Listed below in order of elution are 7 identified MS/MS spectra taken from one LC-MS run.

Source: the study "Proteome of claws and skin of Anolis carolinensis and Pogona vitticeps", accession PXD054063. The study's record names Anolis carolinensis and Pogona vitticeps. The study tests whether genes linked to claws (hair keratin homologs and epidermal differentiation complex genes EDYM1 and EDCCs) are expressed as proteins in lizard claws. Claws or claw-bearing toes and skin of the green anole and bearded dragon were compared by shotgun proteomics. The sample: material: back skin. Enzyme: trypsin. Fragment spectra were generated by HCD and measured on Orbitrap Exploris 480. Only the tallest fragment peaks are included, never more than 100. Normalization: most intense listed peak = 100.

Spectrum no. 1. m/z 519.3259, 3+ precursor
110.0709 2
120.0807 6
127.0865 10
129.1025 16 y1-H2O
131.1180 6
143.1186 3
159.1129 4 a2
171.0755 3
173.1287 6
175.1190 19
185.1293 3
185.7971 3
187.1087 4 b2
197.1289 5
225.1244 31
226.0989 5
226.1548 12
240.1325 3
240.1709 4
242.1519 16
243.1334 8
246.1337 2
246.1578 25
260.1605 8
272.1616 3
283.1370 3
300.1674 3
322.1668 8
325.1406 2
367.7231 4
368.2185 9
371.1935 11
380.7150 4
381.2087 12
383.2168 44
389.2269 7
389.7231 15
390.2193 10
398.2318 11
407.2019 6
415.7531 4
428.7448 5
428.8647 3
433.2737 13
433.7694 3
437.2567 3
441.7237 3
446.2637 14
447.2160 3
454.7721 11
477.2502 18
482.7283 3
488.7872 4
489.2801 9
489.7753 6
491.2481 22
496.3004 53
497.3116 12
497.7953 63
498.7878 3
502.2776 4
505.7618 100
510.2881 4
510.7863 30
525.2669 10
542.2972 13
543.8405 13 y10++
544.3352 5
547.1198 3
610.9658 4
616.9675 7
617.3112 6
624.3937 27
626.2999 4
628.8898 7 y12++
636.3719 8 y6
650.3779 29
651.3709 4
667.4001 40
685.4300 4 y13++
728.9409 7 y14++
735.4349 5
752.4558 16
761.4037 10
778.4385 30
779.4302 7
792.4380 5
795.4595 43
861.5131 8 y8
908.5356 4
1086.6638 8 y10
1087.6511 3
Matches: {"VSIAVPKPKPPPPTK": 0.90}
Explained intensity: 7%
Bonds covered: 6 of 14
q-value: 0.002
Residues whose order the peaks leave open: A4-V5, P6-K7, P8-K9, P10-K15

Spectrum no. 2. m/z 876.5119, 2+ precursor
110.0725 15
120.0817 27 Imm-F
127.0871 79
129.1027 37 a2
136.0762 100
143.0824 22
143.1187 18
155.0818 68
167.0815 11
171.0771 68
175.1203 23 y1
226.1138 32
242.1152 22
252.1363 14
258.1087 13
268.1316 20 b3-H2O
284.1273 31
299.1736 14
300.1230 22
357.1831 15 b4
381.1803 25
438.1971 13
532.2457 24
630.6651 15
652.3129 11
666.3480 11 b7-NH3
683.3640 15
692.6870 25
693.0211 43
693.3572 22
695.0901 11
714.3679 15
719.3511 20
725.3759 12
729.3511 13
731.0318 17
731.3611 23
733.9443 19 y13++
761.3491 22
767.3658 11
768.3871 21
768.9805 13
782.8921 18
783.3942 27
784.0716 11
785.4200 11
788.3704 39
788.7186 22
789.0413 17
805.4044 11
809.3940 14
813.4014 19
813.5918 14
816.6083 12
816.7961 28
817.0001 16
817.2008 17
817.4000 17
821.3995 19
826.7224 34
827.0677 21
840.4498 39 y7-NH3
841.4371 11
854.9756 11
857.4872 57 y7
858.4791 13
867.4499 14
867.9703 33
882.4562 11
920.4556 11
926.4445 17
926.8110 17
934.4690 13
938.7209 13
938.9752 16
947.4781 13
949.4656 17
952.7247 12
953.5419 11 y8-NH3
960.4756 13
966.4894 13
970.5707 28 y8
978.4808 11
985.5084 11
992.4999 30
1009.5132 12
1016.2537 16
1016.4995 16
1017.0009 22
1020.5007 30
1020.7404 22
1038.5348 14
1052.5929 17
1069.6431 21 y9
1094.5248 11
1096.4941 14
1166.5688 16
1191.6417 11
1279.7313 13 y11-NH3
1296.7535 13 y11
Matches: {"VGEAVNLVIPFQGRPR": 0.90}
Explained intensity: 16%
Bonds covered: 7 of 15
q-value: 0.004
Residues whose order the peaks leave open: V1-E3, N6-L7, P10-P15

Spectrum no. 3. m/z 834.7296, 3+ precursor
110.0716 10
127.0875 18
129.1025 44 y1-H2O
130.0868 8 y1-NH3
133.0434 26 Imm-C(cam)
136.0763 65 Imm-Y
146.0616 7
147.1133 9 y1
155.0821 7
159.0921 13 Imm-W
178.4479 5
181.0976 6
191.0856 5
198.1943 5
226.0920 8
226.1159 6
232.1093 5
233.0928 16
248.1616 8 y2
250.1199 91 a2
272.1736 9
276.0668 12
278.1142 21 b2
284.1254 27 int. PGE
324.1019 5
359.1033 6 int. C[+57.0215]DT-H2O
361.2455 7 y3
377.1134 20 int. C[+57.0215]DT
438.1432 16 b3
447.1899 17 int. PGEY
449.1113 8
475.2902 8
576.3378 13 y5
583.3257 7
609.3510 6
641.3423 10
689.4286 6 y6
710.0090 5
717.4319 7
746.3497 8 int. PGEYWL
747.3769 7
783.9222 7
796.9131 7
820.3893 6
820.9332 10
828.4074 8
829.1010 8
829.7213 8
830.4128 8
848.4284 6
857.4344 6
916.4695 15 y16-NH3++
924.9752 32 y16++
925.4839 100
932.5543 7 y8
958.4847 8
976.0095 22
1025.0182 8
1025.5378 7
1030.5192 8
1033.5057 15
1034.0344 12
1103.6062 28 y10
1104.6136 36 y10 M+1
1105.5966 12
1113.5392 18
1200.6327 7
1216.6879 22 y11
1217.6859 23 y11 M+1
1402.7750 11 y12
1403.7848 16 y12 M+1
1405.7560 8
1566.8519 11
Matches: {"NYC[+57.0215]DTPGEYWLGNDKISQLTK": 0.99}
Explained intensity: 55%
Bonds covered: 12 of 20
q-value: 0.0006
Residues whose order the peaks leave open: N1-Y2, D4-T5, P6-Y9, G12-N13, D14-K15, S17-Q18

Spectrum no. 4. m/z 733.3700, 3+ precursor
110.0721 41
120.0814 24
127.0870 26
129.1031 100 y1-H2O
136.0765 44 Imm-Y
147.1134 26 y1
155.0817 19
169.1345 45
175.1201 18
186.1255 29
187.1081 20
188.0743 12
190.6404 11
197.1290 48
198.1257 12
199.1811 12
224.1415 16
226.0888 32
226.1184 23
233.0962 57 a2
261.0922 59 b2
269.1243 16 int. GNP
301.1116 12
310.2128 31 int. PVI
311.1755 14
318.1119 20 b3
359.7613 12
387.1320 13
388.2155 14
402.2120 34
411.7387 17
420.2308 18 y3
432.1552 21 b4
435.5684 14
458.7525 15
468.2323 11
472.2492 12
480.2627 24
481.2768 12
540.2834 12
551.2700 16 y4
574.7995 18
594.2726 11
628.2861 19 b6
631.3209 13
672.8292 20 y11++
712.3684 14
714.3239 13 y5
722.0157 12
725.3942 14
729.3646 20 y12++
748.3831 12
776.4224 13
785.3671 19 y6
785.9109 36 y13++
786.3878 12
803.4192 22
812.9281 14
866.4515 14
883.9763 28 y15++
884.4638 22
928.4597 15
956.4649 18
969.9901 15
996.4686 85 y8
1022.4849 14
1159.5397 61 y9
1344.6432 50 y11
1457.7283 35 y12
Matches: {"MEGNPVILGKYPNAYMC[+57.0215]LK": 0.99}
Explained intensity: 48%
Bonds covered: 13 of 18
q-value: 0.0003
Residues whose order the peaks leave open: M1-E2, P5-V6, G9-K10, P12-N13, C17-L18

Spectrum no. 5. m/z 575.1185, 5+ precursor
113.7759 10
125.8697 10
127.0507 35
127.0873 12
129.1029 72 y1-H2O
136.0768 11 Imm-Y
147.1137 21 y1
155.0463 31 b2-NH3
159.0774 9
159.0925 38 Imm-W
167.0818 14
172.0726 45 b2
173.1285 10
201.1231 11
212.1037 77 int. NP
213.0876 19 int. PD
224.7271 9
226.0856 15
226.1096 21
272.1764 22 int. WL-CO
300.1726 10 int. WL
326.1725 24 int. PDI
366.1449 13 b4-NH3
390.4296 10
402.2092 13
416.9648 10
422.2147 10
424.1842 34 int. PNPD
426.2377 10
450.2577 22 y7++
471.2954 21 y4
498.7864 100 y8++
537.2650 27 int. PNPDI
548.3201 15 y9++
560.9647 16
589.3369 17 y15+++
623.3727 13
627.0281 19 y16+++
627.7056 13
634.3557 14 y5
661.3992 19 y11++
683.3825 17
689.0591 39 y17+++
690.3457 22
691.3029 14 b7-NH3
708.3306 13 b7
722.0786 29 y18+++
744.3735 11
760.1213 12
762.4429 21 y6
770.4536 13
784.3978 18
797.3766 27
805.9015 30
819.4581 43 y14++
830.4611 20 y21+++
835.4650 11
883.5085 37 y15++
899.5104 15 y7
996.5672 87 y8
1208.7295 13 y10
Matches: {"GNPNPDIVWLKNSDIIVPHKYPNIK": 0.99}
Explained intensity: 71%
Bonds covered: 16 of 24
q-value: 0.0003
Residues whose order the peaks leave open: G1-N2, P3-N4, P5-I7, N12-D14, P22-I24

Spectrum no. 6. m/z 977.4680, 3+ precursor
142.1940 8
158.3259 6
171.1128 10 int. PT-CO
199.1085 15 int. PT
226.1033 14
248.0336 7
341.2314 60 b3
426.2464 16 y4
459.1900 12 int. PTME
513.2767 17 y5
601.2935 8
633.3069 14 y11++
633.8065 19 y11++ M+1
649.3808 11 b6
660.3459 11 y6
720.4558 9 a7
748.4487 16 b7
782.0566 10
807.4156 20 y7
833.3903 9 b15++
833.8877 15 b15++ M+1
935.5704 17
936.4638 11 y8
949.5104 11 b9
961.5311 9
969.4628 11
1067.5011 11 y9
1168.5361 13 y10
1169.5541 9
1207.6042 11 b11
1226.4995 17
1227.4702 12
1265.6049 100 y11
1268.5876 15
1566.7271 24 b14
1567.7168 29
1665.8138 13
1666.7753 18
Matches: {"RALPPNVSNEEEDDVPTMEFFSPGPR": 0.99}
Explained intensity: 68%
Bonds covered: 14 of 25
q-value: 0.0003
Residues whose order the peaks leave open: R1-L3, P4-N6, S8-N9, E12-D14, P23-R26

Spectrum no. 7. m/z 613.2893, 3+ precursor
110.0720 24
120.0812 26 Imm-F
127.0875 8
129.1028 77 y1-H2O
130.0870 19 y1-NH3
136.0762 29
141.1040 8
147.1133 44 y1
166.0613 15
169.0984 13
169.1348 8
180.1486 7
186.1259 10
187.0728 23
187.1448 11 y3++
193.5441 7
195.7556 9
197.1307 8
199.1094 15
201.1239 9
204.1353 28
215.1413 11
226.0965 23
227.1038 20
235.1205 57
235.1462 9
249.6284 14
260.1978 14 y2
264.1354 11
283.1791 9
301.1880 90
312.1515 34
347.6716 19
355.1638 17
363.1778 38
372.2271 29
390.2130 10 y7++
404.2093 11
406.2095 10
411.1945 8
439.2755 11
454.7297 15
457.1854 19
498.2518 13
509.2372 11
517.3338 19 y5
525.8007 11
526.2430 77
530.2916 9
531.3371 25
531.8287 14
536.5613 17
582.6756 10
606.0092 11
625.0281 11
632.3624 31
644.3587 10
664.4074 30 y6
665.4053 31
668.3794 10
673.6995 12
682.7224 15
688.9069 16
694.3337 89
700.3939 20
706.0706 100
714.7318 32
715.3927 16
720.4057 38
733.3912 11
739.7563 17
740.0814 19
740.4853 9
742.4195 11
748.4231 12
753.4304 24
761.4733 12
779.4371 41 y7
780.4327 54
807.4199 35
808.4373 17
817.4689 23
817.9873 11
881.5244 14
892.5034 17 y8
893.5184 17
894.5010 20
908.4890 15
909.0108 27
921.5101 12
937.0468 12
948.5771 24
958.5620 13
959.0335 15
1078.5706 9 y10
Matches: {"SGEGQDDAGELDFSGLLK": 0.90}
Explained intensity: 15%
Bonds covered: 8 of 17
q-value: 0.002
Residues whose order the peaks leave open: S1-A8, G9-E10, S14-G15